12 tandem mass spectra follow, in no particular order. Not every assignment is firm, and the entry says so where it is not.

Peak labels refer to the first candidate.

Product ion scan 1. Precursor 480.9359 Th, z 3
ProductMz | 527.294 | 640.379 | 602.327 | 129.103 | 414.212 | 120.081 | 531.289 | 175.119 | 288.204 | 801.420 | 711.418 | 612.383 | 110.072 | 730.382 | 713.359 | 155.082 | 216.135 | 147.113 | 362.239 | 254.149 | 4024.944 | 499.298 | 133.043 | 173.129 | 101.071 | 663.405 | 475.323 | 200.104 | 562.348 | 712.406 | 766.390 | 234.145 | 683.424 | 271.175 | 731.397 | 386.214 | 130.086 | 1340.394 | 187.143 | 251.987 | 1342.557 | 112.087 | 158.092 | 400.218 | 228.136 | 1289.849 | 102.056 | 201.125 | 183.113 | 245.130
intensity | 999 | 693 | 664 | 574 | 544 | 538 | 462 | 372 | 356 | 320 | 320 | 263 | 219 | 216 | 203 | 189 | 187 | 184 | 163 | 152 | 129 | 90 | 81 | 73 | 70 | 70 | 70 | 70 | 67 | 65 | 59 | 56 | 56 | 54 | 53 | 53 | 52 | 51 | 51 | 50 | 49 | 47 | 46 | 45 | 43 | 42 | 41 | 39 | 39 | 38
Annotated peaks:
101.071 → Q immonium
102.056 → E immonium
112.087 → R-NH3 immonium
158.092 → y1-NH3
175.119 → y1
200.104 → internal AQ
271.175 → y2-NH3
288.204 → y2
386.214 → a3
400.218 → y3-NH3
414.212 → b3
499.298 → a4
527.294 → b4
531.289 → y4
602.327 → y5
612.383 → a5
640.379 → b5
683.424 → a6
711.418 → b6
713.359 → y6-NH3
730.382 → y6
801.420 → y7
Best match: RQELIAQANEIR
Probability correct: 0.99
Order not shown by the fragments: R1-E3, N9-E10

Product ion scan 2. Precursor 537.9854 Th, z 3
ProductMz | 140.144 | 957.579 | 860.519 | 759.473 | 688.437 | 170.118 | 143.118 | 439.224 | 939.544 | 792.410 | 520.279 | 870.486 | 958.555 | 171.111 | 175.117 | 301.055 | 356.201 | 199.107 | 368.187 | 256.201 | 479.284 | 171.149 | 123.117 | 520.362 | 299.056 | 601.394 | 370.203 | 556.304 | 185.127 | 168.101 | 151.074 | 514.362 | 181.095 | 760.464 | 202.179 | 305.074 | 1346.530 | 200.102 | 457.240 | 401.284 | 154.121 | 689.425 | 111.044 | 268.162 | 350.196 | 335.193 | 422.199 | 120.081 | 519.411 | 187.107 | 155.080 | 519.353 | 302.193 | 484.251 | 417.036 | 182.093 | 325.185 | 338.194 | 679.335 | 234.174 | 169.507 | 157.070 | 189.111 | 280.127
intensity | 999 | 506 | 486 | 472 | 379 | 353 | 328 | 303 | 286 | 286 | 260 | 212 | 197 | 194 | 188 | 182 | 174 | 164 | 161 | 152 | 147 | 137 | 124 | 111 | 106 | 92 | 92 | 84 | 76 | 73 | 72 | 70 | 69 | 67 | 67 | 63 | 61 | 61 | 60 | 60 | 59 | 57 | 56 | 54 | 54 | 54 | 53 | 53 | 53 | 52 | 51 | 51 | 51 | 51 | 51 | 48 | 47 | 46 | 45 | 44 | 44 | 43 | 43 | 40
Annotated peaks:
175.117 → y1
182.093 → b2-H2O
200.102 → b2
370.203 → b4
401.284 → y3
439.224 → b5-H2O
457.240 → b5
479.284 → y9²⁺
514.362 → y4
556.304 → b6
601.394 → y5
688.437 → y6
759.473 → y7
860.519 → y8
939.544 → y9-H2O
957.579 → y9
Best match: QAAVSVVPTASSLIIR
Probability correct: 0.99
Protein match: 60S ribosomal protein L12 (BJF96_g9574, A0A2J8F005) | Protein's organism: Verticillium dahliae | Order not shown by the fragments: Q1-A2, A3-V4

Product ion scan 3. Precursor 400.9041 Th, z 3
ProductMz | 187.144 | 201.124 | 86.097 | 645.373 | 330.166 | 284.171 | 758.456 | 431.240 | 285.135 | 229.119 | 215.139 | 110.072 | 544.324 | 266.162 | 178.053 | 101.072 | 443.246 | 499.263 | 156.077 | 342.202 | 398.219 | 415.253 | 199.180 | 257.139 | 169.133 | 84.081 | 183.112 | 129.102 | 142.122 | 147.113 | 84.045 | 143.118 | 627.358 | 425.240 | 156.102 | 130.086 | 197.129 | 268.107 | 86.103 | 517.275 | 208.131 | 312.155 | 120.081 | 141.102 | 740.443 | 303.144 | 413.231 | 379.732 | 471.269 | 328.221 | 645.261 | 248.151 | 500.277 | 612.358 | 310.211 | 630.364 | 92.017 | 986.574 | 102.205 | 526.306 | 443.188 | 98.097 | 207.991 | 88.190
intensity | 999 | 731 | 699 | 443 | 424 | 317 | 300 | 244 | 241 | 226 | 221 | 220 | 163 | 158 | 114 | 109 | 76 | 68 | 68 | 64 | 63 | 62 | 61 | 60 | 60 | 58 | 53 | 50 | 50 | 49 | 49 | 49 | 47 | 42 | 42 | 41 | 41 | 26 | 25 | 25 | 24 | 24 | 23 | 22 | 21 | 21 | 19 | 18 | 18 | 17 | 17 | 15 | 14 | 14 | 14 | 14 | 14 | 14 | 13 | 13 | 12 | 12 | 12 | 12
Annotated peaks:
84.081 → K-NH3 immonium
86.097 → L/I immonium
110.072 → H immonium
120.081 → F immonium
129.102 → y1-H2O
130.086 → y1-NH3
147.113 → y1
187.144 → a2
197.129 → b2-H2O
201.124 → internal LD-CO
215.139 → b2
229.119 → internal LD
257.139 → internal FH-CO
266.162 → y2-H2O
284.171 → y2
285.135 → internal FH
310.211 → internal IIT-H2O
312.155 → b3-H2O
328.221 → internal IIT
330.166 → b3
342.202 → internal LDI
379.732 → y6²⁺
398.219 → internal LFH
413.231 → y3-H2O
415.253 → a4
425.240 → b4-H2O
431.240 → y3
443.246 → b4
499.263 → internal TLFH
544.324 → y4
627.358 → y5-H2O
645.373 → y5
740.443 → y6-H2O
758.456 → y6
986.574 → y8
Best match: TLDIITLFHK
Probability correct: 0.99
Protein match: DUF1687 domain-containing protein (BJF96_g8773, A0A2J8F9H1) | Protein's organism: Verticillium dahliae | Order not shown by the fragments: T1-L2

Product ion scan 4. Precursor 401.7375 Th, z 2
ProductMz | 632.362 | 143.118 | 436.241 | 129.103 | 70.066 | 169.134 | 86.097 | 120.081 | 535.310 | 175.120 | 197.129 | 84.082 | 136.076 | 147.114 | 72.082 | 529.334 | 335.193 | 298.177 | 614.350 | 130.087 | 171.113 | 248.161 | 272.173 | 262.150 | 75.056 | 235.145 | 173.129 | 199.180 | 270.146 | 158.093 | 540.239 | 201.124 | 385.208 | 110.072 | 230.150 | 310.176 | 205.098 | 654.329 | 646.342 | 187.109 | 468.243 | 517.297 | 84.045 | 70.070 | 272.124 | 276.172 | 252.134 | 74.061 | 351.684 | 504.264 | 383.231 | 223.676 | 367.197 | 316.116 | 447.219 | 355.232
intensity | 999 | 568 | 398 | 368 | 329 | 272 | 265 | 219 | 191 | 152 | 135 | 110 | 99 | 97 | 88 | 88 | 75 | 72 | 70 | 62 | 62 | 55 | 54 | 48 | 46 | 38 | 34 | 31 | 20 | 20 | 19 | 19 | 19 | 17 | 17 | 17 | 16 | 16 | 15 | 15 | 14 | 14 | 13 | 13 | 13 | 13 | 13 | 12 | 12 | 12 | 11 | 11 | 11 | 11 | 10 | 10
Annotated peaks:
70.066 → P immonium
72.082 → V immonium
74.061 → T immonium
84.082 → K-NH3 immonium
86.097 → L/I immonium
129.103 → y1-H2O
130.087 → y1-NH3
143.118 → a2
147.114 → y1
169.134 → internal PV-CO
171.113 → b2
173.129 → internal VT-CO
197.129 → internal PV
201.124 → internal VT
230.150 → y2-H2O
248.161 → y2
298.177 → internal PVT
335.193 → y3
385.208 → internal PVTS
436.241 → y4
517.297 → y5-H2O
535.310 → y5
614.350 → y6-H2O
632.362 → y6
Best match: GIPVTSTK
Probability correct: 0.99
Protein match: Argininosuccinate synthase (BJF96_g8571, A0A2J8D106) | Protein's organism: Verticillium dahliae | Order not shown by the fragments: G1-I2

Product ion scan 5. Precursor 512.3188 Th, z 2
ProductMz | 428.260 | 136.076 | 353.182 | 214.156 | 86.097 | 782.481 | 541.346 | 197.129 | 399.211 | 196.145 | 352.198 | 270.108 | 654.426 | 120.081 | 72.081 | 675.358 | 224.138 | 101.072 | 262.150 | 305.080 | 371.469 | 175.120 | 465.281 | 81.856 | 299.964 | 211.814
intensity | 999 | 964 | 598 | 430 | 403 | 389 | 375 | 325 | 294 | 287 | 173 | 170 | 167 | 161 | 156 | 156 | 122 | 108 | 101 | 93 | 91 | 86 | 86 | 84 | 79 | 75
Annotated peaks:
72.081 → V immonium
86.097 → L/I immonium
101.072 → a1
175.120 → y1
197.129 → internal PV
214.156 → a2
224.138 → b2-H2O
352.198 → b3-H2O
353.182 → b3-NH3
428.260 → y4
465.281 → b4-H2O
541.346 → y5
654.426 → y6
782.481 → y7
Best match: QIQIIPVGR
Probability correct: 0.99
Protein match: threonine--tRNA ligase (BJF96_g10017, A0A2J8FLJ8) | Protein's organism: Verticillium dahliae | Order not shown by the fragments: Q1-I2, P6-G8

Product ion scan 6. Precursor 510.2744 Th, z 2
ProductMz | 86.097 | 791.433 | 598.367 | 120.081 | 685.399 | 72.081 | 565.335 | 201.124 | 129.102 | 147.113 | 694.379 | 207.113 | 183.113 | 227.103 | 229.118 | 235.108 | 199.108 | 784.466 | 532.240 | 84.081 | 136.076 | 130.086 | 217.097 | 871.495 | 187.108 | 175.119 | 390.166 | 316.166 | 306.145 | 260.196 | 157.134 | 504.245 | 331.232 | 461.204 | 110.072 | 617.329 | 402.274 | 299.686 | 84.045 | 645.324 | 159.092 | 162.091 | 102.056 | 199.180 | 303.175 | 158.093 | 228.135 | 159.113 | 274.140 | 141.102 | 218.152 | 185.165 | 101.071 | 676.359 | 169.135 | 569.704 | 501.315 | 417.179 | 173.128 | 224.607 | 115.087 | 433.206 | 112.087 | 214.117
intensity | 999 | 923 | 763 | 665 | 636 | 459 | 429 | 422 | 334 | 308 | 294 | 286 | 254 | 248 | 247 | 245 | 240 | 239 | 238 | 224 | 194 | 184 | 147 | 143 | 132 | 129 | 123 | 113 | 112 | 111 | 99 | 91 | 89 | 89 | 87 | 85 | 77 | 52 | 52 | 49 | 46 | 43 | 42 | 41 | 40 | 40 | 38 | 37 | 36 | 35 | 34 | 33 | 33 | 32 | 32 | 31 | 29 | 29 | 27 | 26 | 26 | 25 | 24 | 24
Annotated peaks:
84.045 → E-H2O immonium
84.081 → K-NH3 immonium
86.097 → L/I immonium
102.056 → E immonium
129.102 → y1-H2O
130.086 → y1-NH3
136.076 → Y immonium
147.113 → y1
201.124 → a2
229.118 → b2
260.196 → y2
306.145 → internal YAA
331.232 → y3
390.166 → internal PEY
402.274 → y4
461.204 → internal PEYA
532.240 → internal PEYAA
565.335 → y5
645.324 → internal PEYAAL
676.359 → y6-H2O
694.379 → y6
791.433 → y7
Best match: LDPEYAALK
Probability correct: 0.99
Order not shown by the fragments: L1-D2

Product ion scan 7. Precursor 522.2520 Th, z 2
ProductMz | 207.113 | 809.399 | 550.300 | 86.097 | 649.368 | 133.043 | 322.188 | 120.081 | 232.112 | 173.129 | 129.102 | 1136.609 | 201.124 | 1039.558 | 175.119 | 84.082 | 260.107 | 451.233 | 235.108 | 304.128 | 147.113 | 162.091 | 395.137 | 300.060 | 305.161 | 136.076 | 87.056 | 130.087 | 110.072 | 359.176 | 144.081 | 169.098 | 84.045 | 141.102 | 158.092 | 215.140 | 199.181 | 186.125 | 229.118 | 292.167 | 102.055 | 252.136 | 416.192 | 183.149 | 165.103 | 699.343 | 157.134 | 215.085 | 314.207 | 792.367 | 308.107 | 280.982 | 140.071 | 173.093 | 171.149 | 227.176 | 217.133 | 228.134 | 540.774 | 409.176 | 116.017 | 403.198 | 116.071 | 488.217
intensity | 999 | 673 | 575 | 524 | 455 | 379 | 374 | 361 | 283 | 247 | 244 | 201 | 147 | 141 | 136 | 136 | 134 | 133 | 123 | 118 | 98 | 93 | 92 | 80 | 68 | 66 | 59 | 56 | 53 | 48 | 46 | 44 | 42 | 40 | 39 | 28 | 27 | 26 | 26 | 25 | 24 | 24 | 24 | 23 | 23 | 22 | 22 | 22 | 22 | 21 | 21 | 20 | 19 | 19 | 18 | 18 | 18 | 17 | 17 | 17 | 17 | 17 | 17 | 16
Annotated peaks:
84.045 → E-H2O immonium
102.055 → E immonium
120.081 → F immonium
133.043 → C(cam) immonium
158.092 → y1-NH3
175.119 → y1
201.124 → internal VE-CO
207.113 → a2
229.118 → internal VE
232.112 → internal C[Carbamidomethyl]V-CO
235.108 → b2
260.107 → internal C[Carbamidomethyl]V
305.161 → y2-NH3
308.107 → internal FC[Carbamidomethyl]
322.188 → y2
359.176 → internal C[Carbamidomethyl]VV
395.137 → b3
451.233 → y3
488.217 → internal C[Carbamidomethyl]VVE
550.300 → y4
649.368 → y5
792.367 → y6-NH3
809.399 → y6
Best match: SFC[Carbamidomethyl]VVEFR
Probability correct: 0.99
Order not shown by the fragments: S1-F2

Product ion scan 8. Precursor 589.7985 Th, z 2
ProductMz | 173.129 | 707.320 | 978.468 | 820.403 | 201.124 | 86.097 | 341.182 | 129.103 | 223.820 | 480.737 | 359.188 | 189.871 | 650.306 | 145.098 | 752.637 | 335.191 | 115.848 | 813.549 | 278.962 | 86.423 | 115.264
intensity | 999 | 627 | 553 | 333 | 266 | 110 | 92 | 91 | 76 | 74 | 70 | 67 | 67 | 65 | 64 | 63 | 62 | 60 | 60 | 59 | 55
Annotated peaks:
86.097 → L/I immonium
129.103 → y1-H2O
173.129 → a2
201.124 → b2
335.191 → y3
341.182 → b4-H2O
359.188 → b4
480.737 → y10-H2O²⁺
650.306 → y6
707.320 → y7
820.403 → y8
978.468 → y10
Best match: SLGTLGGEESTK
Probability correct: 0.90
Protein match: NADH dehydrogenase [ubiquinone] iron-sulfur protein 5 (BJF96_g9602, A0A2J8E279) | Protein's organism: Verticillium dahliae | Order not shown by the fragments: S1-L2, G3-T4, G7-E9, S10-K12

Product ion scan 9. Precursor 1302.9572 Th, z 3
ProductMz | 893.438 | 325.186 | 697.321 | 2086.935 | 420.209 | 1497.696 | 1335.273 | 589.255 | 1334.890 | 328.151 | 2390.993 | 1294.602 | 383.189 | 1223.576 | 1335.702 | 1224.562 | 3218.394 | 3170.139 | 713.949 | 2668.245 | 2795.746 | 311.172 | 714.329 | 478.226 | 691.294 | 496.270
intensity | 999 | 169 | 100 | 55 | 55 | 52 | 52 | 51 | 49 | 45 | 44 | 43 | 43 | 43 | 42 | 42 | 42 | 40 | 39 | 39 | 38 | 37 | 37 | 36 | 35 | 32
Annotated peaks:
311.172 → internal PVN
325.186 → internal PVQ
328.151 → internal PET
420.209 → y4
691.294 → internal PETSEF
697.321 → y6
893.438 → y8
1223.576 → y11
1294.602 → y12
Best match: VGDSFPEGVIFSYVPVQPETSEFTAC[Carbamidomethyl]GIPVNYDASK
Probability correct: 0.60

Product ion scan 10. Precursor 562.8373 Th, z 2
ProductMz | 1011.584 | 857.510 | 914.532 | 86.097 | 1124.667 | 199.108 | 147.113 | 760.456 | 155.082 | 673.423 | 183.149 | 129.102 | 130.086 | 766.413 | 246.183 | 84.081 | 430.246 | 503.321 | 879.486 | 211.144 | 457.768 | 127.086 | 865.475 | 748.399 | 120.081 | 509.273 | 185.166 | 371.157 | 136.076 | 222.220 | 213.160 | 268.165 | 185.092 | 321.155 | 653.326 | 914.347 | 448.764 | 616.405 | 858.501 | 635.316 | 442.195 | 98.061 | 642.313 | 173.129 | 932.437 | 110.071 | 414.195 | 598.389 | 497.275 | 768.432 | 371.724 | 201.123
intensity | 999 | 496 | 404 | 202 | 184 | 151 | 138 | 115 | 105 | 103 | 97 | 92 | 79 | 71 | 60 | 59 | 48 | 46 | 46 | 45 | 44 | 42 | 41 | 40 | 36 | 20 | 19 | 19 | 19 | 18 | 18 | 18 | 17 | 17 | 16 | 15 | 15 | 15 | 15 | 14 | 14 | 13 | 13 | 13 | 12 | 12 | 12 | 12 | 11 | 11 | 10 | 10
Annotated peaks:
84.081 → K-NH3 immonium
86.097 → L/I immonium
127.086 → internal PG-CO
129.102 → y1-H2O
130.086 → y1-NH3
147.113 → y1
155.082 → internal PG
173.129 → internal SL-CO
183.149 → a2
185.092 → internal PS
185.166 → internal LV-CO
201.123 → internal SL
211.144 → b2
213.160 → internal LV
246.183 → y2
268.165 → b3
371.724 → y8-H2O²⁺
448.764 → y10-H2O²⁺
457.768 → y10²⁺
503.321 → y5
509.273 → b6
598.389 → y6-H2O
616.405 → y6
673.423 → y7
748.399 → b9-H2O
760.456 → y8
766.413 → b9
857.510 → y9
879.486 → b10
914.532 → y10
1011.584 → y11
1124.667 → p
Best match: IPGPSGLGSLVK
Probability correct: 0.99
Order not shown by the fragments: G8-S9

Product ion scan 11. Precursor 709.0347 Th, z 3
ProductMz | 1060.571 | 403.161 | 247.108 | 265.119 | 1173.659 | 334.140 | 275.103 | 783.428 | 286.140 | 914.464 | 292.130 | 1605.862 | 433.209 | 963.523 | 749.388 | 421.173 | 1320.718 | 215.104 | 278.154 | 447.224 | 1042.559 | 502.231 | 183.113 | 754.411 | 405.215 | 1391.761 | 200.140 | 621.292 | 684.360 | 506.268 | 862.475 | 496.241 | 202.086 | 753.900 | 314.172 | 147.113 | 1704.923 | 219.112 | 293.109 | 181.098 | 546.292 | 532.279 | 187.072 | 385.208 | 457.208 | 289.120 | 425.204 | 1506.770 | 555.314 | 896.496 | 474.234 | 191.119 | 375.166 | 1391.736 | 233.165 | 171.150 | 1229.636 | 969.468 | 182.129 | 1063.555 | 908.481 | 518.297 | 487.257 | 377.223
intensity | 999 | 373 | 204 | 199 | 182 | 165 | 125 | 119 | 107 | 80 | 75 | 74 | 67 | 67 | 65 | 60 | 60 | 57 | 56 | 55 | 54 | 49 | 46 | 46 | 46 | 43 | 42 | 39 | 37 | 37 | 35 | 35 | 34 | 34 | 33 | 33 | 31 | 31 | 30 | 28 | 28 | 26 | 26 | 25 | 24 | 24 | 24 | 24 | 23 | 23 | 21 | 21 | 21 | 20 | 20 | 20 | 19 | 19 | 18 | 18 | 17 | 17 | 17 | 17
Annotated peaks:
147.113 → y1
187.072 → internal DA
191.119 → internal AF-CO
215.104 → internal VD
219.112 → internal AF
265.119 → a2
275.103 → b2-H2O
278.154 → y2
286.140 → internal VDA
292.130 → internal YQ
293.109 → b2
314.172 → internal VVD
334.140 → internal DAF
377.223 → y3
385.208 → internal VVDA
403.161 → b3-H2O
421.173 → b3
433.209 → internal VDAF
447.224 → internal DAFL
502.231 → b4-H2O
506.268 → y4
555.314 → internal PTLKD
621.292 → y5
684.360 → internal PTLKDE
749.388 → y6
753.900 → y13²⁺
862.475 → y7
908.481 → y16-NH3²⁺
963.523 → y8
1042.559 → y9-H2O
1060.571 → y9
1173.659 → y10
1320.718 → y11
1391.761 → y12
1605.862 → y14
1704.923 → y15
Best match: EYQVVDAFLPTLKDEVMK
Probability correct: 0.99
Protein match: Small ribosomal subunit protein uS5 (BJF96_g712, A0A2J8FMG1) | Protein's organism: Verticillium dahliae | Order not shown by the fragments: E1-Y2

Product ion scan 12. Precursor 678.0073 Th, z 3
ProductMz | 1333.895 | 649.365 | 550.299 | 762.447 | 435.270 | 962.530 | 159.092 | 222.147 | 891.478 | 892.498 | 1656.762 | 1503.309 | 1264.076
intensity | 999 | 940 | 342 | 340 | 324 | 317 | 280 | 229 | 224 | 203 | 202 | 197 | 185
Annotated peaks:
159.092 → W immonium
435.270 → y3
550.299 → y4
649.365 → y5
762.447 → y6
891.478 → y7
962.530 → y8
Best match: NAWQAEIDAAAELVDFLR
Probability correct: 0.90
Order not shown by the fragments: N1-A10, F16-R18

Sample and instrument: The sample was prepared from Verticillium dahliae JR2. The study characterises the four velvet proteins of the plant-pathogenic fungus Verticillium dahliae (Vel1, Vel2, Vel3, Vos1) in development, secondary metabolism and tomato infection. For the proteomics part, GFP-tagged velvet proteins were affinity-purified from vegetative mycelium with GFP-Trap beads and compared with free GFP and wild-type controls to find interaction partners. Digestion: trypsin. The experiment used Q Exactive HF as its mass spectrometer. Note that fragments of known charge are reported as if singly charged.